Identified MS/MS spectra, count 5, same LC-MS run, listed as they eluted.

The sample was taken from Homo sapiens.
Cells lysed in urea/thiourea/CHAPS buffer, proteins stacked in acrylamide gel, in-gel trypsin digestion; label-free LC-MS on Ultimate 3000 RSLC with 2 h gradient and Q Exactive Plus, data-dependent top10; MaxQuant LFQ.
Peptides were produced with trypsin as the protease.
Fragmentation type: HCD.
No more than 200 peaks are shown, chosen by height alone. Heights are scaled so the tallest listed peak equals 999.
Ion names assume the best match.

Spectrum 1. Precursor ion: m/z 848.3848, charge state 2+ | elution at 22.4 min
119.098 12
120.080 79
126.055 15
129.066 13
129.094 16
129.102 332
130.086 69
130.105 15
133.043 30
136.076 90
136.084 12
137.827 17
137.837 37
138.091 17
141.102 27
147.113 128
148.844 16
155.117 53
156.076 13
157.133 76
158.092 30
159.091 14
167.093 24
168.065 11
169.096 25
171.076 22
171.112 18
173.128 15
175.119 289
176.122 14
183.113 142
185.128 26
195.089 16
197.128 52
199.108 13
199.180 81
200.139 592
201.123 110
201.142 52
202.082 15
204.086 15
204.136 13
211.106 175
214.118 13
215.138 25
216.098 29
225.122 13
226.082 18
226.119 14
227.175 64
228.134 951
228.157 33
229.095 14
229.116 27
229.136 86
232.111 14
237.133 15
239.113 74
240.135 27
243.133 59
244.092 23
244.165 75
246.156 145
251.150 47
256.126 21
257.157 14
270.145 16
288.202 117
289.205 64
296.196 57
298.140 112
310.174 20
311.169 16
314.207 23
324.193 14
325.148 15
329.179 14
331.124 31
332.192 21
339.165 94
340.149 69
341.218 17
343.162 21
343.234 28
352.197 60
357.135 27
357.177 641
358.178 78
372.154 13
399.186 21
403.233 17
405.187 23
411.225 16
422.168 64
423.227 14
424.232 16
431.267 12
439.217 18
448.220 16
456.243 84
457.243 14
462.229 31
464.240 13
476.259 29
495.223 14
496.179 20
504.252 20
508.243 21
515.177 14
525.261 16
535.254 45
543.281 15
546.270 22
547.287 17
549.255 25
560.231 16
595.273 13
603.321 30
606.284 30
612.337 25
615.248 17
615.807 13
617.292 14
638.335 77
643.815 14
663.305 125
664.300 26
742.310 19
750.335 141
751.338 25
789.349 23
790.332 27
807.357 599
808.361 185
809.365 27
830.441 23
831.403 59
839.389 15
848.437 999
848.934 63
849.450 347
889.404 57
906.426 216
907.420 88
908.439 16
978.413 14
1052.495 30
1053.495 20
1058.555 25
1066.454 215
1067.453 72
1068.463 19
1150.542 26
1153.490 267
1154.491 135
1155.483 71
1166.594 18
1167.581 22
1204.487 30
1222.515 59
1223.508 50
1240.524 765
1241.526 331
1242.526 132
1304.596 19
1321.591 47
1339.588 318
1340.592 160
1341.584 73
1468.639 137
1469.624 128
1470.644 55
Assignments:
- y1, 175.119
- y2, 246.156
- y4, 462.229
- y5, 549.255
- y6, 606.284
- y7, 663.305
- y8, 750.335
- y9, 807.357
- y10, 906.426
- y11, 1066.454
- y12, 1153.490
- y13, 1240.524
- y14, 1339.588
- y15, 1468.639
- b2, 228.134
- b3, 357.177
- b4, 456.243
- b5, 543.281
- b7, 790.332
- b8, 889.404
- y1-NH3, 158.092
- y9-H2O, 789.349
- y13-H2O, 1222.515
- b2-NH3, 211.106
- b3-H2O, 339.165
- b3-NH3, 340.149
- b4-NH3, 439.217
- b5-H2O, 525.261
- a2, 200.139
- a3, 329.179
- precursor-H2O 2+, 839.389
- int. EV-CO, 201.123
- int. GSG, 202.082
- int. LE-CO, 215.138
- int. LE-H2O, 225.122
- int. EV, 229.116
- int. LE, 243.133
- C(cam) immonium, 133.043
- y1 M+1, 176.122
- a2 M+1, 201.142
- b3 M+1, 358.178
- b4 M+1, 457.243
- y8 M+1, 751.338
- y9 M+1, 808.361
- y9 M+2, 809.365
- y11 M+1, 1067.453
- y11 M+2, 1068.463
- y12 M+1, 1154.491
- y13-H2O M+1, 1223.508
- y13 M+1, 1241.526
- y13 M+2, 1242.526
- y14 M+1, 1340.592
- y14 M+2, 1341.584
Call: NLEVSSC[Carbamidomethyl]VGSGGSSEAR, probability 99%
Modified residues: carbamidomethylation on C7
Precursor mass error: +1.2 ppm
Intensity explained: 58%
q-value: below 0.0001
Species: Homo sapiens
Observed mass: 1694.755 Da
Residues whose order the peaks leave open: N1-L2, S14-E15

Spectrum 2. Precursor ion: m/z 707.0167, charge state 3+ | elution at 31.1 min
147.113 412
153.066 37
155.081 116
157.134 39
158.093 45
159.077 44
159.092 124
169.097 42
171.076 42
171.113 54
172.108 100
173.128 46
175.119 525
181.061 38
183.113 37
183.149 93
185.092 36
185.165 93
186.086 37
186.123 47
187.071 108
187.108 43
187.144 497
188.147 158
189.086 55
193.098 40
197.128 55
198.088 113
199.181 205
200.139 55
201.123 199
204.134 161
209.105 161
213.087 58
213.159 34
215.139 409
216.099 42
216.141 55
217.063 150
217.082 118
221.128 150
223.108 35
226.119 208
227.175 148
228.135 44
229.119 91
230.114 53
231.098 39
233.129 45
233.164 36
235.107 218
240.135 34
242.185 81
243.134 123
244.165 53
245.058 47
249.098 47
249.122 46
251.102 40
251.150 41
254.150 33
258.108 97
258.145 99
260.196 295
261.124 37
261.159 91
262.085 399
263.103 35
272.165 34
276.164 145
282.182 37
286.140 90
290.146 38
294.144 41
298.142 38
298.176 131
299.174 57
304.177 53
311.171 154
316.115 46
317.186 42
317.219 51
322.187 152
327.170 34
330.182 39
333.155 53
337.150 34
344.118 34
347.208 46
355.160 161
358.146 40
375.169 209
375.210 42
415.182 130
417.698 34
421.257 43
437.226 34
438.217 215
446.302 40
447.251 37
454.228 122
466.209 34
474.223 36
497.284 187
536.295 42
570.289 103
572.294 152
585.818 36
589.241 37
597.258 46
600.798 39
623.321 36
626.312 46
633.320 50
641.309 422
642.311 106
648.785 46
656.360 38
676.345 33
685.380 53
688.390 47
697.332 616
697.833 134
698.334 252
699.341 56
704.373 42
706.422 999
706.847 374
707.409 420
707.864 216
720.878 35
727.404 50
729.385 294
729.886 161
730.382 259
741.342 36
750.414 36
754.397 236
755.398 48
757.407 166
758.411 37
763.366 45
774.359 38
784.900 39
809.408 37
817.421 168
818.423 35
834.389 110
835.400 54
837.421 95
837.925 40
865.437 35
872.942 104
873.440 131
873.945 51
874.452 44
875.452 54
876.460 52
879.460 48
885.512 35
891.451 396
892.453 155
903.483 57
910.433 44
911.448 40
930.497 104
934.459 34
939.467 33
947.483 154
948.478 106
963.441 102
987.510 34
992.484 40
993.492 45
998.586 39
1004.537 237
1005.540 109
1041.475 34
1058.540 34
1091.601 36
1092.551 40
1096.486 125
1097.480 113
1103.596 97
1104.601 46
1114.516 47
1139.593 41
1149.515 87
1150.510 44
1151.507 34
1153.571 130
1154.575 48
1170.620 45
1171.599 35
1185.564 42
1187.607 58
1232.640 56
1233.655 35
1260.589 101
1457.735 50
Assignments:
- y1, 175.119
- y6, 641.309
- y7, 754.397
- y8, 891.451
- y9, 1004.537
- y10, 1103.596
- y11, 1232.640
- y13, 1457.735
- y13 2+, 729.385
- y15 2+, 837.421
- y16 2+, 872.942
- b2, 262.085
- b3, 375.169
- y1-NH3, 158.093
- y8-H2O, 873.440
- y8-H2O 2+, 437.226
- y9-NH3, 987.510
- y13-NH3 2+, 720.878
- y14-H2O 2+, 784.900
- b2-CH4SO, 198.088
- b2-NH3, 245.058
- b3-CH4SO, 311.171
- b3-NH3, 358.146
- int. GSA, 216.099
- int. IGS-H2O, 240.135
- int. IGS, 258.145
- int. EPQ-H2O, 337.150
- int. EPQ, 355.160
- int. LHIG, 421.257
- int. PQEV, 454.228
- int. PQEVLH, 704.373
- y6 M+1, 642.311
- y13 2+ M+1, 729.886
- y13 2+ M+2, 730.382
- y7 M+1, 755.398
- y15 2+ M+1, 837.925
- y8 M+1, 892.453
- y9 M+1, 1005.540
- y10 M+1, 1104.601
Call: M[Oxidation]NLASEPQEVLHIGSAHNR, probability 99%
Modified residues: oxidation on M1
Precursor mass error: +0.3 ppm
Intensity explained: 26%
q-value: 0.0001
Species: Homo sapiens
Observed mass: 2118.028 Da
Residues whose order the peaks leave open: M1-N2, S5-E6, P7-Q8, G14-N18

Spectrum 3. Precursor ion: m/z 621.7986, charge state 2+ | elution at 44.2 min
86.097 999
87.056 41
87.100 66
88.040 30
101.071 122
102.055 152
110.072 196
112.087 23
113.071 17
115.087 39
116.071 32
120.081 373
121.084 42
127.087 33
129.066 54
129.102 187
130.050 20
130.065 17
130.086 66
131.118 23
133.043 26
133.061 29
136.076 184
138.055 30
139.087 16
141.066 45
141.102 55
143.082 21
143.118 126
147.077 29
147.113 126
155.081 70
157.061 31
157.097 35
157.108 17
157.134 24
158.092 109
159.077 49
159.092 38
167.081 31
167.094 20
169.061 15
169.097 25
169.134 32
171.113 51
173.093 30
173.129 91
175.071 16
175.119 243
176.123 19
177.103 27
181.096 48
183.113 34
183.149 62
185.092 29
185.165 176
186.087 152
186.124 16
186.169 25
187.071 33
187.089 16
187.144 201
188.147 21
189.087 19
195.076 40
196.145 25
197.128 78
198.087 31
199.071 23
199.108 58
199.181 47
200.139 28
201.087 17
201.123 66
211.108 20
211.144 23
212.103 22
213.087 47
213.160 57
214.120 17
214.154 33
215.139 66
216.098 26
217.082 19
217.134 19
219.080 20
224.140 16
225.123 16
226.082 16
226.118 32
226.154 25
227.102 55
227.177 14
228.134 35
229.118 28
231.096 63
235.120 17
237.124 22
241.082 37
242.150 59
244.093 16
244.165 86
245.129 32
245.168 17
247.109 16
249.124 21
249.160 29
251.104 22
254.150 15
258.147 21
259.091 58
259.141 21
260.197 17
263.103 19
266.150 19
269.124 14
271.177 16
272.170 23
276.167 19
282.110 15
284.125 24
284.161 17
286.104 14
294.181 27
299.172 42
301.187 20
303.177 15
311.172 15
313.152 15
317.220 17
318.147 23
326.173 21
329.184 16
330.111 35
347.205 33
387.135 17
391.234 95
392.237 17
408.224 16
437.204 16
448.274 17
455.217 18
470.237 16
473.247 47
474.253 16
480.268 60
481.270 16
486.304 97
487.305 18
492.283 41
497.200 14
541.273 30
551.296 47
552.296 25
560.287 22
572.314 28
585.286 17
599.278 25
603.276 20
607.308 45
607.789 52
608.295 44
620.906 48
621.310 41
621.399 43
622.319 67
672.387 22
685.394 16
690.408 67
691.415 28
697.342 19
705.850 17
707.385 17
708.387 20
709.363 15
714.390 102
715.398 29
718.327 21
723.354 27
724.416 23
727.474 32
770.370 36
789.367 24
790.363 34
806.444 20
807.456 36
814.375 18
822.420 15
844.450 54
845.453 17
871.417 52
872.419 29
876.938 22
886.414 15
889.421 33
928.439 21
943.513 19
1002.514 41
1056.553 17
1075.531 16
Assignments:
- y1, 147.113
- y2, 294.181
- y3, 391.234
- y4, 492.283
- y5, 607.308
- y6, 770.370
- y7, 871.417
- b2, 259.091
- y1-H2O, 129.102
- y1-NH3, 130.086
- b2-H2O, 241.082
- b4-H2O, 455.217
- a1, 102.055
- a2, 231.096
- L/I immonium, 86.097
- D immonium, 88.040
- F immonium, 120.081
- Y immonium, 136.076
- L/I immonium M+1, 87.100
- F immonium M+1, 121.084
- y3 M+1, 392.237
- y7 M+1, 872.419
Call: EEITYDTPFK, probability 99%
Modified residues: none
Precursor mass error: +0.9 ppm
Intensity explained: 30%
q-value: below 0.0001
Species: Homo sapiens
Observed mass: 1241.583 Da
Residues whose order the peaks leave open: none

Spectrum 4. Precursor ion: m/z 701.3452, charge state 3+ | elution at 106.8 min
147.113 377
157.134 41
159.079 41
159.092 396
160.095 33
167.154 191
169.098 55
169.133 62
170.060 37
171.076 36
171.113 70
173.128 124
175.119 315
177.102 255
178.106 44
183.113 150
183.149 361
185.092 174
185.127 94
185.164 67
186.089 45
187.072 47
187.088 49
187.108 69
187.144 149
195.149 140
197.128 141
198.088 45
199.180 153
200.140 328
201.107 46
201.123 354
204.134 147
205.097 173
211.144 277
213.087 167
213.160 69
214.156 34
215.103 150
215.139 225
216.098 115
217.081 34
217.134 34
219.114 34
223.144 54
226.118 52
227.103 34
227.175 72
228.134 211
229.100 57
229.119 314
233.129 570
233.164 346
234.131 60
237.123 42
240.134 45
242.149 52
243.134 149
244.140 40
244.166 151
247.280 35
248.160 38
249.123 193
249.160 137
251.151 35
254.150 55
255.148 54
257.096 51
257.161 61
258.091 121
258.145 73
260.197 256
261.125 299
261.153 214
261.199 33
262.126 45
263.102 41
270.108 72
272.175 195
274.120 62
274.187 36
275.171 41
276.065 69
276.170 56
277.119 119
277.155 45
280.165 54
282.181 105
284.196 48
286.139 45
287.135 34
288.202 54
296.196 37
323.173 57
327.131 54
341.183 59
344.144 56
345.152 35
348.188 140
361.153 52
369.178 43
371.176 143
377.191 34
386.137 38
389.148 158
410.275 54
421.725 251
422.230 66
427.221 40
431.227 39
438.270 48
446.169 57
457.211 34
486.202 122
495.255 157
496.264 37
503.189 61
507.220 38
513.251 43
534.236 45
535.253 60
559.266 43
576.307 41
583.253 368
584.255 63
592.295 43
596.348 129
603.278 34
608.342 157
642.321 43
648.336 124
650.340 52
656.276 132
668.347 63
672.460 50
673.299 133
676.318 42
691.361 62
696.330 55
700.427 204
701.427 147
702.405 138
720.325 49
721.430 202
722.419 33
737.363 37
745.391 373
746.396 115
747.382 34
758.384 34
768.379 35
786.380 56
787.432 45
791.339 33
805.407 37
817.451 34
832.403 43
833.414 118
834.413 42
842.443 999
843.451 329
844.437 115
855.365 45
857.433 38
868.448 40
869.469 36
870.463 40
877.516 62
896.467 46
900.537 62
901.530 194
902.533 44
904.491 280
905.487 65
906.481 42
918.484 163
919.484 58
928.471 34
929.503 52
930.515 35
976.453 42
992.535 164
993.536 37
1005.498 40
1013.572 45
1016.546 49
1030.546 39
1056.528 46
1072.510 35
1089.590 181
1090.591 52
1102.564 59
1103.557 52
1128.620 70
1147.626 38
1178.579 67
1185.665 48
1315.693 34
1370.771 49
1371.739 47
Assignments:
- y1, 147.113
- y2, 260.197
- y4, 535.253
- y5, 648.336
- y6, 745.391
- y7, 842.443
- y7 2+, 421.725
- y8, 1005.498
- y9, 1102.564
- b2, 228.134
- b4, 503.189
- b6, 673.299
- b7, 786.380
- b6-NH3, 656.276
- a2, 200.140
- a7, 758.384
- int. LGI, 284.196
- int. DLG, 286.139
- int. PLC[Carbamidomethyl], 371.176
- int. LC[Carbamidomethyl]D, 389.148
- int. C[Carbamidomethyl]DLG, 446.169
- int. PLC[Carbamidomethyl]D, 486.202
- int. PPLC[Carbamidomethyl]D, 583.253
- y2 M+1, 261.199
- y7 2+ M+1, 422.230
- int. PPLC[Carbamidomethyl]D M+1, 584.255
- y6 M+1, 746.396
- y7 M+1, 843.451
Call: NLC[Carbamidomethyl]DLGIVDPYPPLC[Carbamidomethyl]DIK, probability 90%
Modified residues: carbamidomethylation on C3 and carbamidomethylation on C15
Precursor mass error: -4.1 ppm
Intensity explained: 25%
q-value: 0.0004
Species: Homo sapiens
Observed mass: 2101.014 Da
Residues whose order the peaks leave open: N1-L2, C3-D4, L5-G6, V8-D9, C15-D16
Likely co-fragmented peptide: AAPC[Carbamidomethyl]IYWLPLTDSQIVQK, charge 3, m/z 701.70; its peaks: b3 240.134, y2 275.171, b5 513.251, y8 918.484, y10 1128.620

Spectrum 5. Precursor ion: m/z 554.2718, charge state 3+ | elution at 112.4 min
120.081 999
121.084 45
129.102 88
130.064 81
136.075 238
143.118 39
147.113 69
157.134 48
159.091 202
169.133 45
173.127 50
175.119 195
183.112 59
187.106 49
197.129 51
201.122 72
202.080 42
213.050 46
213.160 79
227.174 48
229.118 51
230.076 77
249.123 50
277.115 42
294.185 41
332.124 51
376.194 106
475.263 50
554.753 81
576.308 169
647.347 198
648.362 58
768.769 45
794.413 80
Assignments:
- y1, 175.119
- y3, 376.194
- y4, 475.263
- y5, 576.308
- y6, 647.347
- y7, 794.413
- b2, 230.076
- b2-NH3, 213.050
- a2, 202.080
- int. TV-CO, 173.127
- int. TV-H2O, 183.112
- int. VS, 187.106
- int. TV, 201.122
- int. TF, 249.123
- F immonium, 120.081
- F immonium M+1, 121.084
Call: DNFETFLFATVSNR, probability 99%
Modified residues: none
Precursor mass error: +2.6 ppm
Intensity explained: 63%
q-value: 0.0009
Species: Homo sapiens
Observed mass: 1659.794 Da
Residues whose order the peaks leave open: D1-N2, F3-L7, S12-N13